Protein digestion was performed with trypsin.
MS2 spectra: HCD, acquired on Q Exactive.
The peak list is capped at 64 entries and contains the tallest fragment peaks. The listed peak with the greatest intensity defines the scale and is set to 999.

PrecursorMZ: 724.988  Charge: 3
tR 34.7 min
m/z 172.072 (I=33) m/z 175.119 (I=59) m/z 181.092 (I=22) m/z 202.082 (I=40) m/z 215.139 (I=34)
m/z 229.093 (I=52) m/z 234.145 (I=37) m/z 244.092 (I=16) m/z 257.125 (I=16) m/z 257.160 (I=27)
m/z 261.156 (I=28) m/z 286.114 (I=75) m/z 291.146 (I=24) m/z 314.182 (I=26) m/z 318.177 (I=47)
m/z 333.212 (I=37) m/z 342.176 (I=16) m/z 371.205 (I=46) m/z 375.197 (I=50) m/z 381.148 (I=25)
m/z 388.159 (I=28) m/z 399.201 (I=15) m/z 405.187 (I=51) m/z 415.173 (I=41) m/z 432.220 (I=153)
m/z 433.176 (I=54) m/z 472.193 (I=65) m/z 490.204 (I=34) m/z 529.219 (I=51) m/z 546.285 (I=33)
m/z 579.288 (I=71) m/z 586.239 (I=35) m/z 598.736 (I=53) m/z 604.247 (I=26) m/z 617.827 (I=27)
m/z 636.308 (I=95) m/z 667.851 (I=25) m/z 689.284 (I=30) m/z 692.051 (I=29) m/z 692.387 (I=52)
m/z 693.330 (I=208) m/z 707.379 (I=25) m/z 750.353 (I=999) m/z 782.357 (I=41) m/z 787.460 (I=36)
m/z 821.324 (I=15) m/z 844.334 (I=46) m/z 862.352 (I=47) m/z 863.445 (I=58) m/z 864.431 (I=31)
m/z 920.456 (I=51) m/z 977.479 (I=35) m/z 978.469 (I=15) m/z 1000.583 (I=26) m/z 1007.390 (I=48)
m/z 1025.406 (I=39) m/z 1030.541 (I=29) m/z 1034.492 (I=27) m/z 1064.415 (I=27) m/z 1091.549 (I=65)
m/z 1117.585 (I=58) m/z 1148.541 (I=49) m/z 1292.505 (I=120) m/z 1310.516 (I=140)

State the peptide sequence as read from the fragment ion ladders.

Neutral precursor mass: 2171.942 Da, from m/z 724.988 at charge 3+.

Starting from water plus a proton (19.018), the y series reads from the C-terminus:
y 261.156: +242.138 = a gap consistent with E + L/I, or K + N
y 318.177: +57.021 = G
y 375.197: +57.020 = G
y 432.220: +57.023 = G
y 579.288: +147.068 = F
y 636.308: +57.020 = G
y 693.330: +57.022 = G
y 750.353: +57.023 = G
y 863.445: +113.092 = L/I
y 920.456: +57.011 = G
y 977.479: +57.023 = G
y 1034.492: +57.013 = G
y 1148.541: +114.049 = maybe N, or G + G
From the final y ion to the full peptide (MH+): 1024.41 = a gap that this step does not resolve

From the N-terminus, the b series, with one proton (1.007) as its origin:
b 172.072: +171.065 = a gap consistent with G + N
b 229.093: +57.021 = G
b 286.114: +57.021 = G
b 490.204: +204.090 = a gap consistent with F + G
b 604.247: +114.043 = maybe N, or G + G
b 862.352: +258.105 = maybe E + E
b 1025.406: +163.054 = Y
b 1310.516: +285.110 = a gap that this step does not resolve

Reading, N- to C-terminus: (171.065 Da)GG(204.090 Da)(114.043 Da)(258.105 Da)Y(114.049 Da)GGGLGGGFGGG(242.138 Da) (unresolved stretches are given as masses). I and L are not distinguished.

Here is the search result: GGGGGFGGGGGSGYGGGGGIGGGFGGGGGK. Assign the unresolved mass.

GGG weighs 171.064, for the gap of 171.065.
FG weighs 204.090, for the gap of 204.090.
GG weighs 114.043, for the gap of 114.043.
GGSG weighs 258.096, for the gap of 258.105.
GG weighs 114.043, for the gap of 114.049.
GGK weighs 242.138, for the gap of 242.138.
The peptide's calculated mass is 2171.937 Da.

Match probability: 99%
Fragment annotation: 261.156 y3+; 318.177 y4+; 375.197 y5+; 432.220 y6+; 579.288 y7+; 636.308 y8+; 693.330 y9+; 750.353 y10+; 863.445 y11+; 920.456 y12+; 977.479 y13+; 1034.492 y14+; 1148.541 y16+; 172.072 b3+; 229.093 b4+; 286.114 b5+; 490.204 b7+; 604.247 b9+; 862.352 b13+; 1025.406 b14+; 1310.516 b19+; 415.173 b6-H2O+; 472.193 b7-H2O+; 529.219 b8-H2O+; 586.239 b9-H2O+; 844.334 b13-H2O+; 1007.390 b14-H2O+; 1064.415 b15-H2O+; 1292.505 b19-H2O+; 202.082 int. GGS